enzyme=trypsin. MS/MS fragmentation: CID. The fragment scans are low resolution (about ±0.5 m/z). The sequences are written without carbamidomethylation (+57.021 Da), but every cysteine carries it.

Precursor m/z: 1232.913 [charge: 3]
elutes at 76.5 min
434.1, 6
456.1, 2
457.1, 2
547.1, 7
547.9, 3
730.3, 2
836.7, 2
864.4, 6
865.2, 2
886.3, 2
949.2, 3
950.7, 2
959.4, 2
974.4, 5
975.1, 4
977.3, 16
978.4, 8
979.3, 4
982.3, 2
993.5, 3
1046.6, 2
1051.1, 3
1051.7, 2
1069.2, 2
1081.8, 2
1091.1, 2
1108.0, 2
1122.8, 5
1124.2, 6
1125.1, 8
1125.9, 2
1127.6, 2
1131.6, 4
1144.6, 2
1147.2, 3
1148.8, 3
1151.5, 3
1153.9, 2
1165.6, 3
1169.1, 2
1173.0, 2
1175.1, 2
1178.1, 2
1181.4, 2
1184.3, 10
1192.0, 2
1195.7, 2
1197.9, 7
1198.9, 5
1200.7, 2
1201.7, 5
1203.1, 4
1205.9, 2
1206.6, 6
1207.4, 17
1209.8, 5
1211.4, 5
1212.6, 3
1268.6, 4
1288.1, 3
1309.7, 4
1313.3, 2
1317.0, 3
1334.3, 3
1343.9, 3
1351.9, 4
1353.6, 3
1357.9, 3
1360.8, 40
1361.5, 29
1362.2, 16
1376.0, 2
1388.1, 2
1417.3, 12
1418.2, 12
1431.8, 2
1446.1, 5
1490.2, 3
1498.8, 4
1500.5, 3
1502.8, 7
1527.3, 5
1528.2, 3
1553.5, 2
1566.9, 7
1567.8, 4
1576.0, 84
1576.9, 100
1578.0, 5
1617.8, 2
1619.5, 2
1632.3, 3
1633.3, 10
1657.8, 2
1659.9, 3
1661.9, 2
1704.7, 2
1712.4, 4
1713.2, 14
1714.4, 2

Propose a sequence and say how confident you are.
CLCLPGYIPSDKPNYCTPLNSALNLDKESDLE
Match confidence: 99%

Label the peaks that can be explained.
b3	434.1
b4	547.1
b7	864.4
b8-H2O	959.4
b8	977.3
b8 13C	978.4
y20 2+	1147.2
b31 3+	1184.3
y22 2+	1268.6
y24 2+	1360.8
y25 2+	1417.3
b25 2+	1431.8
y26 2+	1498.8
y27 2+	1527.3
y28 2+	1576.0
b28 2+	1617.8
y29 2+	1632.3
y15	1657.8
y30 2+	1712.4

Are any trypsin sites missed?
1, namely after K27.